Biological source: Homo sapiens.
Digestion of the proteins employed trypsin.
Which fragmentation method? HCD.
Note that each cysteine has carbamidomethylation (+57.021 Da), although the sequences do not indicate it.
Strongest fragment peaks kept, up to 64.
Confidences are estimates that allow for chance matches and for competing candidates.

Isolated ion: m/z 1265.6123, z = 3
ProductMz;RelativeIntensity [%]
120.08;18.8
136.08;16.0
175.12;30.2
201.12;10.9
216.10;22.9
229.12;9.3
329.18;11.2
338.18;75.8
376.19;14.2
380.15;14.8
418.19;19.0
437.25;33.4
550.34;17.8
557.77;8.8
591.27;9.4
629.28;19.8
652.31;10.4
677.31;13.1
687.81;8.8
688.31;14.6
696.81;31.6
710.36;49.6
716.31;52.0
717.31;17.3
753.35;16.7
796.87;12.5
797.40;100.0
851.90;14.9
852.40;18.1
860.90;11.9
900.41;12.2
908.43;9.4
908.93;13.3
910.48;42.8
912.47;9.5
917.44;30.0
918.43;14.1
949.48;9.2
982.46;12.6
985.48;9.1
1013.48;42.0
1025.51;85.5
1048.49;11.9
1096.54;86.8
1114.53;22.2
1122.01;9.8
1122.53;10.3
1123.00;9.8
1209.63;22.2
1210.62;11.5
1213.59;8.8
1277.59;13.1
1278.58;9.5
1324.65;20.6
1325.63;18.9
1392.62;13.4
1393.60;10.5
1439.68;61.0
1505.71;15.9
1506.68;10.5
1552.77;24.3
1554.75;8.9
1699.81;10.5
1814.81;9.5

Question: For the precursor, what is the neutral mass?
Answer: By the relation M = (m/z − 1.00728) × 3, M is 3793.815 Da.

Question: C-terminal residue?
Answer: R (arginine).

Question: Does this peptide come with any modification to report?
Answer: Yes - oxidation on M2.

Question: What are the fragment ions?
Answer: y1 +R 175.12; y2 +Y 338.18; y3 +V 437.25; y4 +L 550.34; y5 +C 710.36; y6 +S 797.40; y7 +L 910.48; y8 +D 1025.51; y9 +A 1096.54; y10 +L 1209.63; y11 +D 1324.65; y12 +D 1439.68; y13 +I 1552.77; b3 +RM(ox)N 418.19; b5 +PN 629.28; b6 +S 716.31; b9 +PSI 1013.48; b10 +T 1114.53; b10(2+) 557.77; b11 +Y 1277.59; b12 +D 1392.62; b12(2+) 696.81; b13 +I 1505.71; b13(2+) 753.35; b14(2+) +S 796.87; b15(2+) +Q 860.90; b16(2+) +L 917.44; b18(2+) +FD 1048.49; b19(2+) +F 1122.01; b6-CH4SO 652.31; b11-CH4SO 1213.59; b12-H2O(2+) 687.81; b15-H2O(2+) 851.90; b16-H2O(2+) 908.43; b16-NH3(2+) 908.93; b17-NH3(2+) 982.46; a6 688.31; a9 985.48; SI internal 201.12; SQ internal 216.10; DI internal 229.12; ISQ internal 329.18; LFD internal 376.19; TYD internal 380.15; PSITYD internal 677.31; F immonium 120.08; Y immonium 136.08; b15-H2O(2+) 13C 852.40

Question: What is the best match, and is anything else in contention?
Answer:
1. RM(ox)NPNSPSITYDISQLFDFIDDLADLSCLVYR, 99%

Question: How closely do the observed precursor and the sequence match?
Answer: The m/z calculates to 1265.6062, so the error is +4.8 ppm.

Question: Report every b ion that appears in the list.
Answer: b3, b5, b6, b9, b10, b11, b12, b13, b14, b15, b16, b18 and b19.